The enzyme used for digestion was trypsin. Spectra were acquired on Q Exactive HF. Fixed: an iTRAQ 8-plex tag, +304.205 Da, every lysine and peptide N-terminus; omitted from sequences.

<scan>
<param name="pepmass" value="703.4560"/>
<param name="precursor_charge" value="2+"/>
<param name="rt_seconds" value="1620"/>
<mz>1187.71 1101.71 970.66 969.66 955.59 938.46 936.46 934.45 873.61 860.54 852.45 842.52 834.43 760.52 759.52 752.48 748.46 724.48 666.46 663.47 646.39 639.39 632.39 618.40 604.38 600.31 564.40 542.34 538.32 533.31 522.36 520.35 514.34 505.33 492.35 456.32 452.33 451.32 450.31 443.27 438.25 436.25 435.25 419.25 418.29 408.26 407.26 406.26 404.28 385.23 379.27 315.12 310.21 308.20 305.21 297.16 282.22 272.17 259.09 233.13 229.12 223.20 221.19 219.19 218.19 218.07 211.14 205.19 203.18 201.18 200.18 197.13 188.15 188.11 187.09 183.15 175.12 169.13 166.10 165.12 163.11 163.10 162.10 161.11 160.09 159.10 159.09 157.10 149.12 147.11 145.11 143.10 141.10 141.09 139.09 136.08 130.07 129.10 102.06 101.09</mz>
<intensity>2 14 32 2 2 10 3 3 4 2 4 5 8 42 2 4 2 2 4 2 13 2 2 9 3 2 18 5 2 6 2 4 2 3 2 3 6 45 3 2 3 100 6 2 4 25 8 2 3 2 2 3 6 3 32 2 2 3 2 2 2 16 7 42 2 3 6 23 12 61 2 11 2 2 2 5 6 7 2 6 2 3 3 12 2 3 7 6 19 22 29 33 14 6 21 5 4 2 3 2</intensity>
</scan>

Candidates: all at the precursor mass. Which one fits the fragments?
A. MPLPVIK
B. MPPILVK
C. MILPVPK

Candidate A. The number of matched b and y ions is 10 for A, 7 for B and 4 for C.

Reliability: 0.99
What each peak is:
305.21: cleaved tag
308.20: int(PLP)
310.21: int(LPV)
407.26: int(PLPV)
408.26: a1
436.25: b1
451.32: y1
564.40: y2
646.39: b3
663.47: y3
760.52: y4
842.52: b5
873.61: y5
955.59: b6
970.66: y6